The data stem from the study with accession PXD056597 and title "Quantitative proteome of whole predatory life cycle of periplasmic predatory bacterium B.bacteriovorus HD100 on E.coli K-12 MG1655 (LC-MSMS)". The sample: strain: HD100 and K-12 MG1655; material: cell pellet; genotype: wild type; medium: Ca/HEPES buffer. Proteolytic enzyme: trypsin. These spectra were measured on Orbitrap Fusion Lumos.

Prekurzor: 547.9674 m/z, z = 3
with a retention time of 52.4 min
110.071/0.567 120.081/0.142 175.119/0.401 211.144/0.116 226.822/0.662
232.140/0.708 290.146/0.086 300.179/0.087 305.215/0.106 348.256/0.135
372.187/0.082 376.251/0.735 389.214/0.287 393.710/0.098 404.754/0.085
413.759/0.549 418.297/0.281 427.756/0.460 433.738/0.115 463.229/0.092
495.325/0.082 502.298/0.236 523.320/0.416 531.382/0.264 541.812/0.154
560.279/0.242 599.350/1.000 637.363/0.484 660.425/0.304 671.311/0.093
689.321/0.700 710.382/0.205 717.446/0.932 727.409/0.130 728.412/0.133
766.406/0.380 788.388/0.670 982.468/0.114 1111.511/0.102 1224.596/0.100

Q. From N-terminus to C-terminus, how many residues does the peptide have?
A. The peptide has 12 residues.

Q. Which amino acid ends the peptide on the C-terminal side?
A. R = arginine.

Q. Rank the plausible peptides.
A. (+304.21)-LLEGHVENVDGR
Estimated probability: 0.99

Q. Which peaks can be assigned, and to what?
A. [(110.071, "immonium H"), (175.119, "y1"), (232.140, "y2"), (305.215, "whole tag"), (418.297, "b1"), (427.756, "b5(2+)"), (463.229, "y8(2+)"), (531.382, "b2"), (541.812, "b7(2+)"), (560.279, "y5"), (660.425, "b3"), (671.311, "y6-18"), (689.321, "y6"), (717.446, "b4"), (788.388, "y7"), (982.468, "y9"), (1111.511, "y10"), (1224.596, "y11")]

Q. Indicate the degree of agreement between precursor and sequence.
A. Calculated m/z 547.9675 implies an error of -0.2 ppm.

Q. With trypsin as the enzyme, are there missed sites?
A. It has none.